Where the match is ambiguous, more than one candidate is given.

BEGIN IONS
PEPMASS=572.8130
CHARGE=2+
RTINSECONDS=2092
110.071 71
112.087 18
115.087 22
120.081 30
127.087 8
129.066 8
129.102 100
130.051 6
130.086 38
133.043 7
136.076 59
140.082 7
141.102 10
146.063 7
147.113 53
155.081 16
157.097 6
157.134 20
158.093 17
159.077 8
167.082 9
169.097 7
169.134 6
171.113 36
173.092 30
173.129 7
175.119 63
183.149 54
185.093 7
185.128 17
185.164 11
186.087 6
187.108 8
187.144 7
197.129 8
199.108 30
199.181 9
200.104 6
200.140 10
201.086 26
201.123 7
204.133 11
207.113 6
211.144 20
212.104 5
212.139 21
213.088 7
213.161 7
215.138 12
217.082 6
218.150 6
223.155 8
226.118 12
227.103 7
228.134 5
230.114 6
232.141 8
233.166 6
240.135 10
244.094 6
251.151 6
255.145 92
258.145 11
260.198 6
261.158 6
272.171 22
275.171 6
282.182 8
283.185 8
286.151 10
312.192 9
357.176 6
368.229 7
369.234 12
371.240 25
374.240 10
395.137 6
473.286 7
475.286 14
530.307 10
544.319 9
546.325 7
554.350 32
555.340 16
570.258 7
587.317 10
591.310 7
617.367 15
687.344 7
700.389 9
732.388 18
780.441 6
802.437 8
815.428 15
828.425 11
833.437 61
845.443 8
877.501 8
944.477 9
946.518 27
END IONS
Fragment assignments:
129.102  y1-H2O
130.086  y1-NH3
147.113  y1
171.113  a2
199.108  b2
212.104  int. ATG-H2O
228.134  int. GAV
230.114  int. ATG
312.192  b3
374.240  y4
475.286  y5
546.325  y6
617.367  y7
732.388  y8
815.428  y9-H2O
833.437  y9
946.518  y10
Putative peptide: TPITDAATGAVK (98%)
PTMs: none
Precursor mass error: -1.8 ppm
Matched intensity: 28%
Cleavages seen: 8 of 11
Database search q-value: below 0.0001
Protein: Very long-chain specific acyl-CoA dehydrogenase, mitochondrial (ACADVL, G1SS41)
Organism: Oryctolagus cuniculus
Measured neutral mass: 1143.611 Da

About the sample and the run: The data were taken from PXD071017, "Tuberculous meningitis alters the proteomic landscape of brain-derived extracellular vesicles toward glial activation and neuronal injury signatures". Organism of origin: Oryctolagus cuniculus. Sample conditions: material: brain-derived extracellular vesicles. Digestion was done with trypsin. Note that the instrument was Orbitrap Exploris 240.